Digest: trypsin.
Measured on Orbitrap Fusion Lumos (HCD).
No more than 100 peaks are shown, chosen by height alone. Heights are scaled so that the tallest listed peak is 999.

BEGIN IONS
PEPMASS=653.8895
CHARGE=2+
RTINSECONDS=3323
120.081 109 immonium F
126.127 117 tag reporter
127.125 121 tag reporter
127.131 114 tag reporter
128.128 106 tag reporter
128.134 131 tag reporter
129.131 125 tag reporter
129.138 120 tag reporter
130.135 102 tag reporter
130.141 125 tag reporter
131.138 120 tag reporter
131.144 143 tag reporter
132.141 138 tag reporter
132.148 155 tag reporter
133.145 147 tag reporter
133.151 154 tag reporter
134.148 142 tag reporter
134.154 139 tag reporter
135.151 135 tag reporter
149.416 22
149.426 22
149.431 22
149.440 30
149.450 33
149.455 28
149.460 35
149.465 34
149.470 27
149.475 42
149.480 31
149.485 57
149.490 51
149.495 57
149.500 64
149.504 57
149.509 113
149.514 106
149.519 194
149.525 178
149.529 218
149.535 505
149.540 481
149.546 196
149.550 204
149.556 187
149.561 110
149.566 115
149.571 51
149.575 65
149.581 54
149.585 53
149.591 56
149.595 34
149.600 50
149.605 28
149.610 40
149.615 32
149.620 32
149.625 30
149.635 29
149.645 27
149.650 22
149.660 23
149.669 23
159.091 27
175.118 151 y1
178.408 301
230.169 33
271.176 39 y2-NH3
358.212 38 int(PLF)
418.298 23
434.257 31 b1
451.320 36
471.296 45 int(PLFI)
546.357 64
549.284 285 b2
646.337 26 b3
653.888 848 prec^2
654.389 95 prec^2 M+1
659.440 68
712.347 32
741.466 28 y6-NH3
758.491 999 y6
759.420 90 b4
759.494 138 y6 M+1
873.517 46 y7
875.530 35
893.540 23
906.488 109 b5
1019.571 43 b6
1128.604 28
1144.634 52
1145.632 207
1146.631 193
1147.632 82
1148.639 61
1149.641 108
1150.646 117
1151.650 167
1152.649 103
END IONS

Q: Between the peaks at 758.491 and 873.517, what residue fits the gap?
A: The step is 115.026; aspartate (D) has residue mass 115.027 and matches it.

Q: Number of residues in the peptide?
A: It has 8 residues.

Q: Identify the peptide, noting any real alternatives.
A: (+304.21)-EDPLFIIR (99%)

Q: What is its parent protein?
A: Pre-mRNA-splicing factor CWC25 homolog (CWC25, Q9NXE8), residues 136 to 143.

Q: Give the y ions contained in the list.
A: y1, y6 and y7.

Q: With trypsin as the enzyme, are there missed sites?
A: Missed cleavages: none.